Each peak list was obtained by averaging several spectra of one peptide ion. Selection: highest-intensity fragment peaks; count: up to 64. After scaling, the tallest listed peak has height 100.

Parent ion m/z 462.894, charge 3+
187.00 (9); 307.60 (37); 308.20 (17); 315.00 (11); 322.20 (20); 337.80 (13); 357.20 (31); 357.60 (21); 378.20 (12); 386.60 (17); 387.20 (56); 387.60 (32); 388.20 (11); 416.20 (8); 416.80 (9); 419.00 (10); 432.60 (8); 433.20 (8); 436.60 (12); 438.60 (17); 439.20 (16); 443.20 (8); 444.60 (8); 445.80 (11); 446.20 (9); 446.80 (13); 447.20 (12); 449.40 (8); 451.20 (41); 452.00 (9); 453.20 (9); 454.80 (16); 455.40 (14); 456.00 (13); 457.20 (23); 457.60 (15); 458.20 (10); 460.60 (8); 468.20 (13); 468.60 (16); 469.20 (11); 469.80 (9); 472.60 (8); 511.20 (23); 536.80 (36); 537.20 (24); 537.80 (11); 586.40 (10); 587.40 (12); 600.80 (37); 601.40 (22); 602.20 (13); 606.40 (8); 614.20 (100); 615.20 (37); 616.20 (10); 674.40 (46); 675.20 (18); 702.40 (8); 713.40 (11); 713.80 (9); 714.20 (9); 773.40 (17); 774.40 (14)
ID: DAGAPVYVYEFR
Est. probability: 99%
Modifications: none | Elemental formula: C65H91N15O19 | Intensity explained: 49% | Residues the ladder does not order: D1-A2, G3-A4, P5-V6, F11-R12
Fragment assignments:
b2 187.00
y4++ 307.60
y2 322.20
b7++ 337.80
y5++ 357.20
b8++ 387.20
y3-H2O 433.20
y6++ 439.20
y3 451.20
parent-H2O+++ 457.20
b6 511.20
y8++ 536.80
y10++ 600.80
y4 614.20
y4 isotope 615.20
b7 674.40
y5 713.40
b8 773.40

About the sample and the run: Species: Danio rerio. Acquired with CID fragmentation. Fragment masses are of low resolution, good to about 0.5 m/z.